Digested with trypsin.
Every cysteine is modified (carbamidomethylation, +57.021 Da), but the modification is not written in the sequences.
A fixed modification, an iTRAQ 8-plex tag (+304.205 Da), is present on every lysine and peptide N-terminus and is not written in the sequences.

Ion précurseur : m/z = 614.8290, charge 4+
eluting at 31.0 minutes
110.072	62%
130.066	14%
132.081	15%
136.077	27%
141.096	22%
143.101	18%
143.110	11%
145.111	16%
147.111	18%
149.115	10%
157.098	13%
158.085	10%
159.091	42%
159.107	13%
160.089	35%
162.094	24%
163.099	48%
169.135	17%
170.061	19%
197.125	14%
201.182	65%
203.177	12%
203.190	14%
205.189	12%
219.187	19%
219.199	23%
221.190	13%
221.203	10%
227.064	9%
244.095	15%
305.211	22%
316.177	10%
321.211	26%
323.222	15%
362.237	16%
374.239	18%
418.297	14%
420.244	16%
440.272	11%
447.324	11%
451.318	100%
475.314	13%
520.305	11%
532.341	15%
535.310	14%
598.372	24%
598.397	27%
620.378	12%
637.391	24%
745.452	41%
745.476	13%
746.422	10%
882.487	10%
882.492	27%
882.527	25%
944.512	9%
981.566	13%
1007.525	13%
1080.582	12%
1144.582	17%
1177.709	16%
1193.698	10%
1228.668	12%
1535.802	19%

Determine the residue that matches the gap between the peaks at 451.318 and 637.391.
Between the peaks lies a gap of 186.073, matching tryptophan (W), for which the residue mass is 186.079.

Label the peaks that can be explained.
y1+ 451.318
y2+ 637.391
b1+ 362.237
b2+ 475.314
b3+ 532.341
b5+ 746.422
b7+ 1007.525
b8+ 1144.582
y2-NH3+ 620.378
b8-CH4SO+ 1080.582
a2+ 447.324
immonium H 110.072
immonium Y 136.077
immonium W 159.091
tag ion 305.211

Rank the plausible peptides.
GIGVDNM[+15.9949]HYLNDGLWK
Reliability: 0.98
Other possibilities: nothing close

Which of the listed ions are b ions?
b1, b2, b3, b5, b7 and b8.

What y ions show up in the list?
y1 and y2.